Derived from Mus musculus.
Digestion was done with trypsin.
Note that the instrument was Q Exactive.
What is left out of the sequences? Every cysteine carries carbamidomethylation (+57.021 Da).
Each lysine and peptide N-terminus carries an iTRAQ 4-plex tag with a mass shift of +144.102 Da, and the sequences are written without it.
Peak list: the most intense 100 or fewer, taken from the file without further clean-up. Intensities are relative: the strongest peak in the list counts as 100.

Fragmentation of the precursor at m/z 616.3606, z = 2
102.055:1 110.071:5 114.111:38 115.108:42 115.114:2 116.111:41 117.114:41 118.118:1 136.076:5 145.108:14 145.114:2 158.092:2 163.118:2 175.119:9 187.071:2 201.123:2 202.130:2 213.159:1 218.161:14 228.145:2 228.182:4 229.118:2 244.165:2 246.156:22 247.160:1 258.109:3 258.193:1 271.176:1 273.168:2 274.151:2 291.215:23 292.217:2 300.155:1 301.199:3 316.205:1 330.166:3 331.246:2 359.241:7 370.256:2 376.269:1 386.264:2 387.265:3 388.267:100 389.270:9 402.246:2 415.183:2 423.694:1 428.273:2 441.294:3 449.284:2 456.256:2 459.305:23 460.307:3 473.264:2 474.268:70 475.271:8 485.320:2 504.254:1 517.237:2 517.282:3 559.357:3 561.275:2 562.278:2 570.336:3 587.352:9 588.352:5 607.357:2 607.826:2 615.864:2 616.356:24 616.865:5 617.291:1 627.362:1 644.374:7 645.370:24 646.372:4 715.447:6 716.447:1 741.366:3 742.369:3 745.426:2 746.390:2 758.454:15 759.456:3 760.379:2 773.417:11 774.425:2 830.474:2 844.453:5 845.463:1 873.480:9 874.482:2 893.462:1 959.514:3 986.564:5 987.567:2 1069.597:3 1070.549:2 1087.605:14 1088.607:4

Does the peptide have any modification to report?
None to report.

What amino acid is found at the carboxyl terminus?
Lysine, written K.

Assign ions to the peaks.
102.055 E immonium, 114.111 tag reporter, 115.108 tag reporter, 115.114 tag reporter, 116.111 tag reporter, 117.114 tag reporter, 118.118 tag reporter iso1, 145.108 cleaved tag, 187.071 int(GE), 201.123 int(ID-CO), 218.161 a1, 229.118 int(ID), 246.156 b1, 247.160 b1 iso1, 258.109 int(GEA), 291.215 y1, 292.217 y1 iso1, 300.155 int(IGE), 331.246 a2, 359.241 b2, 370.256 y2-H2O, 388.267 y2, 389.270 y2 iso1, 415.183 int(DIGE), 441.294 y3-H2O, 456.256 b3-H2O, 459.305 y3, 460.307 y3 iso1, 474.268 b3, 475.271 b3 iso1, 559.357 a4, 570.336 y4-H2O, 587.352 b4, 588.352 b4 iso1, 607.357 precursor-H2O++, 616.356 precursor++, 627.362 y5-H2O, 644.374 b5, 645.370 y5, 646.372 y5 iso1, 745.426 a6, 758.454 y6, 759.456 y6 iso1, 773.417 b6, 774.425 b6 iso1, 844.453 b7, 845.463 b7 iso1, 873.480 y7, 874.482 y7 iso1, 986.564 y8, 987.567 y8 iso1

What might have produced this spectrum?
TIDIGEAPK
P(correct): 99%